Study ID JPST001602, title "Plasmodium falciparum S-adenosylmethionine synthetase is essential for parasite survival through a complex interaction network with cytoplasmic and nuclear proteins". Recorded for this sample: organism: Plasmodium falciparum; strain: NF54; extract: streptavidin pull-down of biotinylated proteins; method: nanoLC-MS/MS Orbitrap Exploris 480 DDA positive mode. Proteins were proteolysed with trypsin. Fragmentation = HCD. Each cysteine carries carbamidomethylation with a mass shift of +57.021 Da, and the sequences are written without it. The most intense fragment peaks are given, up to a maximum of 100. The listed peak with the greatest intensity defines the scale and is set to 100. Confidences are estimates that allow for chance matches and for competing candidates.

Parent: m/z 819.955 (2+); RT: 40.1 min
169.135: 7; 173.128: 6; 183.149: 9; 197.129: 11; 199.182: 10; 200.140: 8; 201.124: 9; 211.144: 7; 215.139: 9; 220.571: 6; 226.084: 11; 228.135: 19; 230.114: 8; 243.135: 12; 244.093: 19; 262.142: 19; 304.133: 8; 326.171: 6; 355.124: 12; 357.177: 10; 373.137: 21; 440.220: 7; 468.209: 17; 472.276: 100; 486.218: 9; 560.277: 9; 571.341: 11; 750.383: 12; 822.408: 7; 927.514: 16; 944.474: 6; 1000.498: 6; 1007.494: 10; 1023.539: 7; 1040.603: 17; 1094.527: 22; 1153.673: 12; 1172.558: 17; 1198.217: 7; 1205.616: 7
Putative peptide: ENELLLNELVPIDK - 99%
Modifications: none
Molecular formula: C73H123N17O25
Monoisotopic mass: 1637.8876 Da
Intensity explained: 69%
Cleavages seen: 8 of 13
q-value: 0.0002
Neutral mass: 1637.895 Da
Order not fixed by the main ion series: E1-N2, N7-L9, P11-I12, D13-K14
Peak assignments:
169.135: int(VP-CO)
183.149: int(PI-CO)
197.129: int(VP)
200.140: int(LN-CO)
211.144: int(PI)
215.139: int(EL-CO)
226.084: b2-H2O
228.135: int(LN)
243.135: int(EL)
244.093: b2
262.142: y2
326.171: int(PID)
355.124: b3-H2O
357.177: int(NEL)
373.137: b3
468.209: b4-H2O
472.276: y4
486.218: b4
571.341: y5
927.514: y8
1040.603: y9
1153.673: y10